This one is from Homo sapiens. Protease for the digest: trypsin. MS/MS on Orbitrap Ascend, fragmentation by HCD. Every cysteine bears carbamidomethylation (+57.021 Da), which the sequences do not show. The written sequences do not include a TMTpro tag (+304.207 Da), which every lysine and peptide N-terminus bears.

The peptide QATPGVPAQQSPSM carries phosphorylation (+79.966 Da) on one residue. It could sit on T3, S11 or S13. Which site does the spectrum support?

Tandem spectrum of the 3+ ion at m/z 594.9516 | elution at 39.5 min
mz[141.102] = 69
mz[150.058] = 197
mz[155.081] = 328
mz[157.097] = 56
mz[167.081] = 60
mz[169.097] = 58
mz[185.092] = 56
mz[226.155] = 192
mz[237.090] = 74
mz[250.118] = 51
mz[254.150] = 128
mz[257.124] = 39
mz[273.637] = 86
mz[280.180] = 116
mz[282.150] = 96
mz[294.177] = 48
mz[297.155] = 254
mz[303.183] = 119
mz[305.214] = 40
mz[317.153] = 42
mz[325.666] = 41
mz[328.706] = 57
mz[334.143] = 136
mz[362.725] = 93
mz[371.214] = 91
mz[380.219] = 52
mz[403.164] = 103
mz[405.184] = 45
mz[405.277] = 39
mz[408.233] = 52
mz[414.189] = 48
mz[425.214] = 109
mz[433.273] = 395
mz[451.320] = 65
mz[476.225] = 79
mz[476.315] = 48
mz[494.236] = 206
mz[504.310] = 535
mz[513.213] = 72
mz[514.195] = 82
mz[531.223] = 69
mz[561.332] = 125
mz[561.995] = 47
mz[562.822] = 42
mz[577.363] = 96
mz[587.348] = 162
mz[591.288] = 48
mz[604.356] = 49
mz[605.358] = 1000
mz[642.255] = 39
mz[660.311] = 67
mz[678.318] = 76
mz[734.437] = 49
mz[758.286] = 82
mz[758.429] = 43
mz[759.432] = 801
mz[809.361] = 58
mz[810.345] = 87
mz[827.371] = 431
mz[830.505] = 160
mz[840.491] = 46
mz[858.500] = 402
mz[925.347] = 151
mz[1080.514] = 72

Ion(s) y2 at 237.090 and y3 at 334.143: match for S11, no match for S13. For b3 at 605.358, b5 at 759.432 and b6 at 858.500, S11 gives a match and placement on T3 gives none. QATPGVPAQQS(ph)PSM, modified at S11.

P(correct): 0.99
Assigned peaks: 141.102: internal PA-CO, 150.058: y1, 155.081: internal PG, 157.097: internal GV, 167.081: internal PS-H2O, 169.097: internal PA, 185.092: internal PS, 237.090: y2, 254.150: internal PGV, 257.124: internal QQ, 297.155: internal PAQ, 305.214: tag ion, 334.143: y3, 403.164: y4-H3PO4, 405.277: a1, 425.214: internal PAQQ, 433.273: b1, 476.315: a2, 504.310: b2, 531.223: y5-H3PO4, 577.363: a3, 587.348: b3-H2O, 605.358: b3, 759.432: b5, 827.371: y8-H3PO4, 830.505: a6, 840.491: b6-H2O, 858.500: b6, 925.347: y8, 1080.514: y11-H3PO4